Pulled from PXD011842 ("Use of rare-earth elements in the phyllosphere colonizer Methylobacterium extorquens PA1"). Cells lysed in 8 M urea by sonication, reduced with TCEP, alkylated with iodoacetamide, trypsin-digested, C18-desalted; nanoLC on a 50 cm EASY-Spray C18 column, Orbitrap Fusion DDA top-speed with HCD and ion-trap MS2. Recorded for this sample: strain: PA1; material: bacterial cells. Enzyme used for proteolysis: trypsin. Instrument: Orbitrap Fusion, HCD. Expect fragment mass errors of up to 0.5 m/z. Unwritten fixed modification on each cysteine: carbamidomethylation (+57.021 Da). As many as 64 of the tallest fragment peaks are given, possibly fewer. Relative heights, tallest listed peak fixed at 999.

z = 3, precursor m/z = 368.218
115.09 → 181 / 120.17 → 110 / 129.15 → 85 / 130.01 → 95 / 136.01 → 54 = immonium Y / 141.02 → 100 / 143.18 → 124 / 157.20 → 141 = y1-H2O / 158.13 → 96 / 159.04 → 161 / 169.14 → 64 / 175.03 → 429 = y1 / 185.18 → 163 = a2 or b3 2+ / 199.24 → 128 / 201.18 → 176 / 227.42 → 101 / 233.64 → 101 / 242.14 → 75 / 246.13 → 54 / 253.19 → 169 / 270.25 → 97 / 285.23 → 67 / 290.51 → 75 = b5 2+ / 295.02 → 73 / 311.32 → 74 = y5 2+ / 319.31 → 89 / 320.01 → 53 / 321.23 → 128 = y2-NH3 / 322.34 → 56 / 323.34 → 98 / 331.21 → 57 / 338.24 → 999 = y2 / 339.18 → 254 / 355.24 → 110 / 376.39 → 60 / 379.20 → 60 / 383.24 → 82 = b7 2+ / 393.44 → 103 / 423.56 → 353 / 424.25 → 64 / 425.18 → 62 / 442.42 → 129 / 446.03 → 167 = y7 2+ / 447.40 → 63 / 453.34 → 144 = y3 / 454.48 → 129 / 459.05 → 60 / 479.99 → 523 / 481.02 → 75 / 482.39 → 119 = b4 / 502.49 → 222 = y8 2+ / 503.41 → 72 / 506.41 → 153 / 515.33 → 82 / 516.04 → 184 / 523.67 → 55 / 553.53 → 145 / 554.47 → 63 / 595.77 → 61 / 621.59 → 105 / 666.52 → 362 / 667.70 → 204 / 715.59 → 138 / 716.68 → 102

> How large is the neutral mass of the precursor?
1101.632 Da, from (m/z − 1.00728) × 3.

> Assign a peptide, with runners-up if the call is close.
VLRIPADYR [99%]